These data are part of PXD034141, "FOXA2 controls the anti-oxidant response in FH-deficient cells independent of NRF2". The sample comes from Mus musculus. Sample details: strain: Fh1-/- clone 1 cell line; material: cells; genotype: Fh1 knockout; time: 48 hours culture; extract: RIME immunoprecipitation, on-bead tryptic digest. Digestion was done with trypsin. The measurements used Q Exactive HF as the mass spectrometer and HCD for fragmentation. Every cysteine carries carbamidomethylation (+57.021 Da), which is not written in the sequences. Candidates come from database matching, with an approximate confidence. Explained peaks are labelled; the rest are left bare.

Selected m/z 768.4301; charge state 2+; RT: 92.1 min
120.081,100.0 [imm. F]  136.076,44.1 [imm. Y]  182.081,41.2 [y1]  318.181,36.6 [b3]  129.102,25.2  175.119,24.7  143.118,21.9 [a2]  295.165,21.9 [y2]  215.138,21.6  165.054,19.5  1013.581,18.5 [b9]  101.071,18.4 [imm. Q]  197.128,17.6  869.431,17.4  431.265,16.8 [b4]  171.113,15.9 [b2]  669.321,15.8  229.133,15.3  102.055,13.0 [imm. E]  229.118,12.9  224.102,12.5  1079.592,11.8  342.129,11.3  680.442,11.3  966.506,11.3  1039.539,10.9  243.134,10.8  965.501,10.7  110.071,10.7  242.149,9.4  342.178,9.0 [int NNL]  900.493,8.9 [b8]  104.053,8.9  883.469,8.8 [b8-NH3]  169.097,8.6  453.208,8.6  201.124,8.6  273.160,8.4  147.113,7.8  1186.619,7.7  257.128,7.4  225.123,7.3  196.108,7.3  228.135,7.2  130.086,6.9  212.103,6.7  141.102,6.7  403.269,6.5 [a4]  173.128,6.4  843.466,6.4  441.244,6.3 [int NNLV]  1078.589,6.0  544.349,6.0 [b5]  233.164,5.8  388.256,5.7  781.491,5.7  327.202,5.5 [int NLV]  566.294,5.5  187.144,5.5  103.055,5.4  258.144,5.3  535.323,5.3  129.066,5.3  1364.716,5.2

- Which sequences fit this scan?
  AVFLLQNNLVELY
Reliability: 99%

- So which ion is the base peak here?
  The ion at m/z 120.081 is imm. F, corresponding to the immonium ion of phenylalanine.